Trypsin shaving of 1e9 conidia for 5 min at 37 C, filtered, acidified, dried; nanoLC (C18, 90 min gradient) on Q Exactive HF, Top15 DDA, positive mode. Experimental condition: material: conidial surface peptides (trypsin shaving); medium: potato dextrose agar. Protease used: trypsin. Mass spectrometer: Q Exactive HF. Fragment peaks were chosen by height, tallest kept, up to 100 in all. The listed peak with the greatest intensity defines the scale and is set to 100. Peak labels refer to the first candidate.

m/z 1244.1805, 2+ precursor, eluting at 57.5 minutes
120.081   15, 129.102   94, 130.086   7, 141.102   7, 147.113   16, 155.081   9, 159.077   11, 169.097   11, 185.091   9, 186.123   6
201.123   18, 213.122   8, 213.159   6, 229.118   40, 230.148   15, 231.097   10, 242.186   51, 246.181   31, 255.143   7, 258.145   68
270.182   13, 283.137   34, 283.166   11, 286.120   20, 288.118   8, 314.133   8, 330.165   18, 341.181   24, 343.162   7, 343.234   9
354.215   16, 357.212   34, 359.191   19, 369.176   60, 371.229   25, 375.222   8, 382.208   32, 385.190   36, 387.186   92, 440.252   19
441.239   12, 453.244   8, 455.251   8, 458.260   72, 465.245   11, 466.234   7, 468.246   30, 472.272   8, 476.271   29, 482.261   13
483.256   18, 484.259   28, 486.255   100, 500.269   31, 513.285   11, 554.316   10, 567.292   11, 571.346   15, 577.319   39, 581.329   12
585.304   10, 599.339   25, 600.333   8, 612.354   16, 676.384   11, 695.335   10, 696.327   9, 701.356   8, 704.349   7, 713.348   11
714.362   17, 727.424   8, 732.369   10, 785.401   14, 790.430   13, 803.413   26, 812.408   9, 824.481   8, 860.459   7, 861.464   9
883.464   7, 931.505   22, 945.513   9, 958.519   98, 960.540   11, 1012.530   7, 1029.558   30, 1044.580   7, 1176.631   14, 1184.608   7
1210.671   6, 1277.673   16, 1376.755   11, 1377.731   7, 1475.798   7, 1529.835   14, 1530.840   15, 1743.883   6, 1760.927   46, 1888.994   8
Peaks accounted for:
486.255,b5
958.519,y9
129.102,y1-H2O
387.186,b4
458.260,y4-H2O
258.145,internal TGV
369.176,b4-H2O
242.186,internal IK
1760.927,y17
229.118,b2
577.319,y5
385.190,internal PGMV
357.212,y3-H2O
382.208,internal PANV
246.181,y2
468.246,b5-H2O
1029.558,y10
476.271,y4
484.259,internal PGMVV
599.339,b6
371.229,internal TGVI
286.120,internal PGM
359.191,a4
330.165,b3
483.256,internal PANVT
201.123,a2
147.113,y1
1277.673,y12
1530.840,b15 isotope
571.346,a6
120.081,Imm-F
1176.631,y11
1529.835,b15
790.430,y7
270.182,internal GVI
581.329,b6-H2O
159.077,internal TG
1376.755,y13
676.384,y6
169.097,internal AP
231.097,internal ET
585.304,internal PGMVVT
155.081,internal PG
861.464,y8
375.222,y3
824.481,b8
1888.994,y18
288.118,internal ETG
727.424,b7
1475.798,y14
130.086,y1-NH3
141.102,internal AP-CO
1743.883,y17-NH3
1210.671,b12
213.159,internal VI
Sequence: VETGVIKPGMVVTFAPANVTTEVK
Probability: 99%
Other contenders: -
Modifications: none | Monoisotopic mass: 2486.3454 Da | Precursor error: +0.4 ppm | Explained intensity: 73% | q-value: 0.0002 | Observed mass: 2486.346 Da